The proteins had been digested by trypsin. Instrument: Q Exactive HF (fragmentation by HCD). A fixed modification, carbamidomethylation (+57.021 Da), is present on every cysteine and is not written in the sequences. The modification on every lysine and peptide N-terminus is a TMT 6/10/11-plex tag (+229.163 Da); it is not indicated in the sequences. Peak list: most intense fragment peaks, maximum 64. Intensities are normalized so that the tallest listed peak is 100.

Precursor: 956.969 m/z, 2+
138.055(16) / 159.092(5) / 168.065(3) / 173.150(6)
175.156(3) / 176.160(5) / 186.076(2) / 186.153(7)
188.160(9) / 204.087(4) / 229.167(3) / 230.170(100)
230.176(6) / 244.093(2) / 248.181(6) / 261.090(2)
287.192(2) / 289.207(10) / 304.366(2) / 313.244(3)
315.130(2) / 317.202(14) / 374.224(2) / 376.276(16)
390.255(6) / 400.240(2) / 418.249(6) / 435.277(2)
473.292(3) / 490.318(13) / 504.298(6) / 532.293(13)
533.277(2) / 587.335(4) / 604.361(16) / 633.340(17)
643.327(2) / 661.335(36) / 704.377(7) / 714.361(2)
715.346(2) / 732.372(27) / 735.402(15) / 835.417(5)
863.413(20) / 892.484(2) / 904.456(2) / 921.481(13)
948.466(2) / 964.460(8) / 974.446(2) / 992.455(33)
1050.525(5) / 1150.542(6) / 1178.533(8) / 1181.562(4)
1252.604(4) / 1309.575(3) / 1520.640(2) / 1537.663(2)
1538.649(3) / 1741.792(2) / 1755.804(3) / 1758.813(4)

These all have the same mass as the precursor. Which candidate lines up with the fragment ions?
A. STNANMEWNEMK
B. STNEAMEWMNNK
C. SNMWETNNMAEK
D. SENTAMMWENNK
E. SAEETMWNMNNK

B - STNEAMEWMNNK.

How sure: 0.99
Fragment matches:
ion	m/z
immonium W	159.092
tag ion	230.170
internal NE	244.093
internal ME	261.090
a1	289.207
internal NEA	315.130
b1	317.202
y1	376.276
a2	390.255
b2-18	400.240
b2	418.249
y2-17	473.292
y2	490.318
a3	504.298
b3	532.293
y3-17	587.335
y3	604.361
a4	633.340
b4-18	643.327
b4	661.335
a5	704.377
b5-18	714.361
b5-17	715.346
b5	732.372
y4	735.402
a6	835.417
b6	863.413
y5-17	904.456
y5	921.481
a7	964.460
b7-18	974.446
b7	992.455
y6	1050.525
a8	1150.542
b8	1178.533
y7	1181.562
y8	1252.604
b9	1309.575
b11-17	1520.640
b11	1537.663